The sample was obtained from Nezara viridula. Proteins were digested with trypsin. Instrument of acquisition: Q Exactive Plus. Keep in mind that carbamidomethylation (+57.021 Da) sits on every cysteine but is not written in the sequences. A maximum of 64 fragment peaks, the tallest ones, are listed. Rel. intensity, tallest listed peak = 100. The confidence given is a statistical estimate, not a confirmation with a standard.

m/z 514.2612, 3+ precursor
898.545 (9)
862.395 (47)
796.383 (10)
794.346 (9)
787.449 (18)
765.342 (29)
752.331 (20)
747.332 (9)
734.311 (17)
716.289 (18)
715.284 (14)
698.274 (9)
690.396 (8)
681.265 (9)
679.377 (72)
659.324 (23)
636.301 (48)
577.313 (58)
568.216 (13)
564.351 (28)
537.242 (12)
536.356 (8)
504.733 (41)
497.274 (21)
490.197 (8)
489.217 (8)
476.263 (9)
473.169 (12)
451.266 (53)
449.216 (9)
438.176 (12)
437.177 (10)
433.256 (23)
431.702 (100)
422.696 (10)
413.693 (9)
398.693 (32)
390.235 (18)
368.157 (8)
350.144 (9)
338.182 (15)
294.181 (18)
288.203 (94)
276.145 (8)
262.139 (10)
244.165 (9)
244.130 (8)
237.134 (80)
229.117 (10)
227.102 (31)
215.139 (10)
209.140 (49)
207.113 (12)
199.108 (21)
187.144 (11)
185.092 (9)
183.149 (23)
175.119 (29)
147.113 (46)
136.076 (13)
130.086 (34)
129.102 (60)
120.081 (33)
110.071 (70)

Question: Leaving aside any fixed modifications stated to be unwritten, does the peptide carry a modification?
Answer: No, there is none to report.

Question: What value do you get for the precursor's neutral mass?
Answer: First m/z − 1.00728, then × 3: 1539.762 Da.

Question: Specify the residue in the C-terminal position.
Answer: Lysine [K].

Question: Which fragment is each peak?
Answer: y1 147.113, y2 262.139, y3 390.235, y5 636.301, y6 765.342, y7 862.395, y7^2 431.702, y8^2 489.217, b2 237.134, b3 338.182, b4 451.266, b5 564.351, b6 679.377, y1-H2O 129.102, y1-NH3 130.086, y2-H2O 244.130, y6-H2O 747.332, y7-H2O^2 422.696, y9-NH3^2 537.242, b4-H2O 433.256, a2 209.140, a5 536.356, internal-TL-CO 187.144, internal-PE-CO 199.108, internal-TL 215.139, internal-PE 227.102, internal-LD 229.117, internal-DPEM 473.169, internal-MDKD 490.197, internal-PEMDKD 716.289, imm. H 110.071

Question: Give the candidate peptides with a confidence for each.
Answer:
1. HVTLLDPEMDKDK, high, 99%

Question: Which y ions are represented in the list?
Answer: y1, y2, y3, y5, y6, y7 and y8.

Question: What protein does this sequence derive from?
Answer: Staphylococcal nuclease domain-containing protein 1 (NEZAVI_LOCUS5186, A0A9P0EE14), residues 830 to 842.

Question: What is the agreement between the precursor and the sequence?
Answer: Compared with the calculated m/z (514.2607), the error amounts to +1.0 ppm.

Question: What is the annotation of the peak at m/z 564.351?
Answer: The peak at m/z 564.351 is b5: the first 5 residues (HVTLL), charge 1+.